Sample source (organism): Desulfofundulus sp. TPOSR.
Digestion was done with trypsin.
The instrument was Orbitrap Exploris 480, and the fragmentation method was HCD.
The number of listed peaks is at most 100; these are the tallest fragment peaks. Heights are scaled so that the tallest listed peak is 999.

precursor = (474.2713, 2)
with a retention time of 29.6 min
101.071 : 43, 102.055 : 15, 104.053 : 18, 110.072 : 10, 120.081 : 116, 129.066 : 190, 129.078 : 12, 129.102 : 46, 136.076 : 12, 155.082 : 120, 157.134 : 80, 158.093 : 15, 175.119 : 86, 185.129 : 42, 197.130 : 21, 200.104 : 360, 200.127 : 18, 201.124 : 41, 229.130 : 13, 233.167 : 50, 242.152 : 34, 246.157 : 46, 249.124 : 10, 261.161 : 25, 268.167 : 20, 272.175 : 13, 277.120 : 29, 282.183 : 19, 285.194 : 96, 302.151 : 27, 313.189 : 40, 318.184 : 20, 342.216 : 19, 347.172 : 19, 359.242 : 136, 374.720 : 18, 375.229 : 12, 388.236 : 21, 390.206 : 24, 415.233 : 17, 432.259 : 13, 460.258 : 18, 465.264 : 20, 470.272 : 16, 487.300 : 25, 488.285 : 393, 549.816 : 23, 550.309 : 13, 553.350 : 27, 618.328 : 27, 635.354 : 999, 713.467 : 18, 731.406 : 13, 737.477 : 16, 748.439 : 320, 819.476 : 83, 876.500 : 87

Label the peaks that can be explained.
488.285 y4
200.104 b2
748.439 y6
359.242 y3
120.081 F immonium
175.119 y1
819.476 y7
157.134 int LA-CO
233.167 int FI-CO
246.157 y2
101.071 a1
185.129 int LA
261.161 int FI
390.206 int FIE
465.264 precursor-H2O++
347.172 b3
342.216 y3-NH3
460.258 b4
374.720 y6++
470.272 y4-H2O
158.093 y1-NH3
102.055 E immonium
432.259 a4
731.406 y6-NH3
229.130 y2-NH3

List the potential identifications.
QAFIELAR - high